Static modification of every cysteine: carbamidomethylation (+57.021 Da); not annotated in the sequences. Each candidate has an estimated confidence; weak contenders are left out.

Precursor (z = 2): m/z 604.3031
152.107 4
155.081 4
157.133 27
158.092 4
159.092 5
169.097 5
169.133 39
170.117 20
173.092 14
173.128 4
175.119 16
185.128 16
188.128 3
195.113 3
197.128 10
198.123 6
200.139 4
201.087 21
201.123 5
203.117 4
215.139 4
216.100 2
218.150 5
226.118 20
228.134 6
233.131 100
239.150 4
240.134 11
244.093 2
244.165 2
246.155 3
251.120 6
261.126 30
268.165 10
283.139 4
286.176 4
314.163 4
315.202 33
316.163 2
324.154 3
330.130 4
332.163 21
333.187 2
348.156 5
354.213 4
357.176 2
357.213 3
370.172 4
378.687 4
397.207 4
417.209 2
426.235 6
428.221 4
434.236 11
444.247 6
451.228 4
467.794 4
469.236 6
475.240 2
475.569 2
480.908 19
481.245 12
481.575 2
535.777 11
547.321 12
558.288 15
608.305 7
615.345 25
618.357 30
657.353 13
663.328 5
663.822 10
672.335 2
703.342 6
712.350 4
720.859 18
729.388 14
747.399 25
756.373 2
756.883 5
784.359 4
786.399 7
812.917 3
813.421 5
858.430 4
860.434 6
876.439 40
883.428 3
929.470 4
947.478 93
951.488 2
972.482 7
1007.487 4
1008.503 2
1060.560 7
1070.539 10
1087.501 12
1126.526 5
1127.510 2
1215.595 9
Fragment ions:
int. IA-CO: 157.133
y1-NH3: 158.092
int. AE-CO: 173.092
y1: 175.119
int. IA: 185.128
b2-CH4SO: 197.128
int. AE: 201.087
int. LT: 215.139
a2: 233.131
y2: 246.155
b2: 261.126
b3-CH4SO: 268.165
int. ALT: 286.176
y3-NH3: 316.163
int. AEE: 330.130
b3: 332.163
y3: 333.187
b4-CH4SO: 397.207
y4-NH3: 417.209
y4: 434.236
y5: 547.321
y6: 618.357
y7-H2O: 729.388
y7: 747.399
y8-H2O: 858.430
y8: 876.439
y9-H2O: 929.470
y9: 947.478
y10: 1060.560
Candidate: M(+15.99)IAEEALTSAR, 0.99
Theoretical neutral mass: 1206.5914 Da
Matched intensity: 52%
Bonds covered: 10 of 10
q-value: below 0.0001
Protein: DUF4139 domain-containing protein (SPO3713, Q5LM51)

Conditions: Organisms in this study: Alteromonas macleodii and Ruegeria pomeroyi DSS-3. The sample: strain: DSS-3; material: cells; medium: acetate. Digestion: trypsin. The experiment used Orbitrap Fusion as its mass spectrometer.